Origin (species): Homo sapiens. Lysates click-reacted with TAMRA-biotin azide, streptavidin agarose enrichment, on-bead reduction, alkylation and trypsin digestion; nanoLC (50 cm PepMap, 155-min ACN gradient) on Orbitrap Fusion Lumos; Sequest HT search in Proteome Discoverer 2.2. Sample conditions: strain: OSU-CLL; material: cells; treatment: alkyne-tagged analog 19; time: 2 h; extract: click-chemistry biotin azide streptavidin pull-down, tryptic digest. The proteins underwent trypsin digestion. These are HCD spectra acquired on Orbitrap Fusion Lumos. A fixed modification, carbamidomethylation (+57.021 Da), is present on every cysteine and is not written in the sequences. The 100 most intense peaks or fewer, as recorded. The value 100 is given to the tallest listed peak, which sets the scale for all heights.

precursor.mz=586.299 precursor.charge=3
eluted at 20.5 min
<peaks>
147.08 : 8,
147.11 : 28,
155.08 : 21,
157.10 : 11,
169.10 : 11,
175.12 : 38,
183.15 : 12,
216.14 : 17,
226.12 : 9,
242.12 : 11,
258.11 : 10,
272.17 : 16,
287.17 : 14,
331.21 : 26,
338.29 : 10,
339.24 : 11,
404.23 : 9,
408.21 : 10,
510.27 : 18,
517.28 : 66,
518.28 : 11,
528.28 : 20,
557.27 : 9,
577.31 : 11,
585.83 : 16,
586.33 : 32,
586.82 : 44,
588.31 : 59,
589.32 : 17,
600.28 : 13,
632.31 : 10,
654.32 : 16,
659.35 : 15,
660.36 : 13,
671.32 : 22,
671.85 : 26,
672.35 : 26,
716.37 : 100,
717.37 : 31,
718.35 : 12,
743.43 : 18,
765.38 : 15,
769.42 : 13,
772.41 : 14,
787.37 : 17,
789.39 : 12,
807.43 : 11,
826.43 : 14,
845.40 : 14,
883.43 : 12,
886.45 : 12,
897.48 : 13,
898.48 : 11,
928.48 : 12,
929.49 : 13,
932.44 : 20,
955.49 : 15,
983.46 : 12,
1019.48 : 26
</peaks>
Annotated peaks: 175.12 is y(1) +R, 331.21 is y(3) +GV, 517.28 is y(5) +GE, 588.31 is y(6) +A, 659.35 is y(7) +A, 716.37 is y(8) +G, 845.40 is y(9) +E, 932.44 is y(10) +S, 1019.48 is y(11) +S, 216.14 is b(2) +SK, 287.17 is b(3) +A, 528.28 is b(6) +PGS, 826.43 is y(18)-18^2+, 510.27 is b(6)-18, 807.43 is b(9)-18, 404.23 is b(9)-18^2+, 155.08 is internal-PG, 157.10 is internal-GV, 169.10 is internal-AP, 226.12 is internal-APG, 242.12 is internal-PGS, 518.28 is y(5) isotope, 589.32 is y(6) isotope, 717.37 is y(8) isotope
Hits:
- SKAPGSPLSSEGAAGEGVR | 99%
PTMs: none
Formula: C72H121N23O28
Calculated mass: 1755.8751 Da
Matched intensity: 52%
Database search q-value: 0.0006
Source protein: CapZ-interacting protein (RCSD1, Q6JBY9)
Protein positions: 211-229
Protein's organism: Homo sapiens
Measured neutral mass: 1755.875 Da